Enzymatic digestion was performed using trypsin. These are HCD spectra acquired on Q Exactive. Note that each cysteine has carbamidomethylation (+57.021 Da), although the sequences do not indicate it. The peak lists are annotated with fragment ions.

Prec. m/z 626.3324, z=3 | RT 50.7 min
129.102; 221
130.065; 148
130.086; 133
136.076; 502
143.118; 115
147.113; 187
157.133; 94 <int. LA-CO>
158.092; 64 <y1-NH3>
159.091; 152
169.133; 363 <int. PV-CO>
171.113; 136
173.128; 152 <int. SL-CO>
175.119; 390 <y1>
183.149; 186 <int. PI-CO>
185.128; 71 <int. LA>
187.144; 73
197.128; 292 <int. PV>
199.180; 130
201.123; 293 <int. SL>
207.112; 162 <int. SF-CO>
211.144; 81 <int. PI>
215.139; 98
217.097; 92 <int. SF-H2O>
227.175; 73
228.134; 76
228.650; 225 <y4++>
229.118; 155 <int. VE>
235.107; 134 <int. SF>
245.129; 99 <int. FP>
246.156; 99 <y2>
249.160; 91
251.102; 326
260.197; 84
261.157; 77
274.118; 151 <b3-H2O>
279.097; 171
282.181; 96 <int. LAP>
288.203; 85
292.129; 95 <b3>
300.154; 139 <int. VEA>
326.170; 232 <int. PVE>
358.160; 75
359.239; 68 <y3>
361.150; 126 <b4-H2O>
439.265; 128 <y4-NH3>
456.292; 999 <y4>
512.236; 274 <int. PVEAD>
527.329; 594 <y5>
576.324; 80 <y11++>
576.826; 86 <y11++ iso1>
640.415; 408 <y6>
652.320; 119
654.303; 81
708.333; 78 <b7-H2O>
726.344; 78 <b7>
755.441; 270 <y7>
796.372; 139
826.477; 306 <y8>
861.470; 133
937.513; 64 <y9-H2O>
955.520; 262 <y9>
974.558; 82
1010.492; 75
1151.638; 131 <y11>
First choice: GSFSLSFPVEADLAPIAR
Confidence in the match: very strong
Modified residues: none
Chemical formula: C86H133N21O26
Intensity explained: 68%
Cleavages seen: 11 of 17
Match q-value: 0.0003
Order not fixed by the main ion series: G1-F3, S4-F7, P8-V9